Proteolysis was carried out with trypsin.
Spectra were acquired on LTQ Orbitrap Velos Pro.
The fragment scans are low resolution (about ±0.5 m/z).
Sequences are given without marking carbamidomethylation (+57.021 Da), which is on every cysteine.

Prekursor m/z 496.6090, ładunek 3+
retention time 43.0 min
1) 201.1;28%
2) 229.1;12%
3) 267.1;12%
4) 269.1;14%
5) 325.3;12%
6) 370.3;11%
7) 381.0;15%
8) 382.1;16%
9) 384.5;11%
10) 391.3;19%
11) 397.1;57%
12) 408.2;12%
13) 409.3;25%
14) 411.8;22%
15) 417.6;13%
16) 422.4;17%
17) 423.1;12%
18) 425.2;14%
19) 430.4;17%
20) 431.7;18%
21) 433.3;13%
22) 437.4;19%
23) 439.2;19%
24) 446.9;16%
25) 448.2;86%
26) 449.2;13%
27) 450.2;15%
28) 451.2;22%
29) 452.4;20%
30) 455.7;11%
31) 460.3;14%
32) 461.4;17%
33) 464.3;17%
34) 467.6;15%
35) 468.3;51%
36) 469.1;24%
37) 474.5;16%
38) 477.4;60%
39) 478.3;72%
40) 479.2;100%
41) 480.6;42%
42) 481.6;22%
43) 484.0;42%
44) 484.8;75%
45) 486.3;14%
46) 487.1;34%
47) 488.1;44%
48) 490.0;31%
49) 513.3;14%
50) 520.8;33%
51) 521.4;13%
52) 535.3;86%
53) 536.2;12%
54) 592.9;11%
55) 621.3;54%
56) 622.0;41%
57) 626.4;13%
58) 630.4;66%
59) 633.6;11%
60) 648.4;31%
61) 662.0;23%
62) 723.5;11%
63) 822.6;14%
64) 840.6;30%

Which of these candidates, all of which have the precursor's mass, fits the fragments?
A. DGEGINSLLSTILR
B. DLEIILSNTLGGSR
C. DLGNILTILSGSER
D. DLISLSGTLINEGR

Answer: C (DLGNILTILSGSER).

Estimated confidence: very high, 99%
Interpreted peaks:
mz,ion
229.1,b2
391.3,y3
431.7,y8^2
448.2,y4
449.2,y4 iso1
477.4,b9^2
513.3,b5
520.8,b10^2
535.3,y5
536.2,y5 iso1
592.9,b12^2 or y11-H2O^2
626.4,b6
630.4,y12^2
648.4,y6
840.6,b8